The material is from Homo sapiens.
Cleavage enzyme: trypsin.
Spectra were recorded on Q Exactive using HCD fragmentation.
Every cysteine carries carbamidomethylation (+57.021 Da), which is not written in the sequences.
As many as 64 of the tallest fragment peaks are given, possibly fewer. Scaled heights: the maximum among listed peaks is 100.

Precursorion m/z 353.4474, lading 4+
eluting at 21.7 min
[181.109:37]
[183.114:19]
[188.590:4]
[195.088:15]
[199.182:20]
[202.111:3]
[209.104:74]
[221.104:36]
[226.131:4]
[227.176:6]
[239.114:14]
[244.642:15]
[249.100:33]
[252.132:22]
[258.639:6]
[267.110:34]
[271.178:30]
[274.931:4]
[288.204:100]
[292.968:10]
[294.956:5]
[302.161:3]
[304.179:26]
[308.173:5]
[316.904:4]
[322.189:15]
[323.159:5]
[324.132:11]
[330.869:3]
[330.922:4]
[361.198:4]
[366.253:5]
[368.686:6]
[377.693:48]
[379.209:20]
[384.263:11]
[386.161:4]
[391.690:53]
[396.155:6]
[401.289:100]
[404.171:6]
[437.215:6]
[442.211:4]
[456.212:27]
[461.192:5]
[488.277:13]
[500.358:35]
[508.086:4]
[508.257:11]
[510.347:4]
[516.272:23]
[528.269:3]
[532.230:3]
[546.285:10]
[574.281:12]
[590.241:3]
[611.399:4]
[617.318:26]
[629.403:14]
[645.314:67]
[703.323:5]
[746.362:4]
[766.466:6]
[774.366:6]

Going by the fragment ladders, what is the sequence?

Precursor record: m/z 353.4474 | charge 4+ | neutral mass 1409.760 Da.

y ladder, read from the C-terminal end, beginning with water plus a proton (19.018):
y2 288.204: +269.186 = possibly L/I + R (order not shown)
y3 401.289: +113.085 = L/I
y4 500.358: +99.069 = V
y5 629.403: +129.045 = E
y6 766.466: +137.063 = H
Last y -> MH+ (whole peptide): 644.30 = an unresolved gap

b ladder, read from the N-terminal end, beginning with a proton (1.007):
b2 209.104: +208.097 = possibly A + H (order not shown)
b3 322.189: +113.085 = L/I
b4 379.209: +57.020 = G
b5 516.272: +137.063 = H
b6 645.314: +129.042 = E

Partial sequence: <208.097>LGHEHEVL<269.186>. L stands for leucine or isoleucine, which have the same mass.

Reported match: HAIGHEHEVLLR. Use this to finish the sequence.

The gap of 208.097 is HA, calculated 208.096.
The gap of 269.186 is LR, calculated 269.185.
Calculated mass 1409.753 Da; observed 1409.760 Da.

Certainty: 99%
Fragment matches: 181.109 a2; 195.088 internal GH; 199.182 internal LL-CO; 209.104 b2; 227.176 internal LL; 239.114 internal HE-CO; 249.100 internal HE-H2O; 258.639 b5²⁺; 267.110 internal HE; 271.178 y2-NH3; 288.204 y2; 304.179 b3-H2O; 308.173 internal IGH; 322.189 b3; 323.159 b6²⁺; 324.132 internal GHE; 361.198 b4-H2O; 379.209 b4; 384.263 y3-NH3; 386.161 internal HEH-H2O; 391.690 b7²⁺; 396.155 internal EHE; 401.289 y3; 404.171 internal HEH; 437.215 internal IGHE; 456.212 b8²⁺; 461.192 internal GHEH; 488.277 a5; 500.358 y4; 516.272 b5; 617.318 a6; 629.403 y5; 645.314 b6; 766.466 y6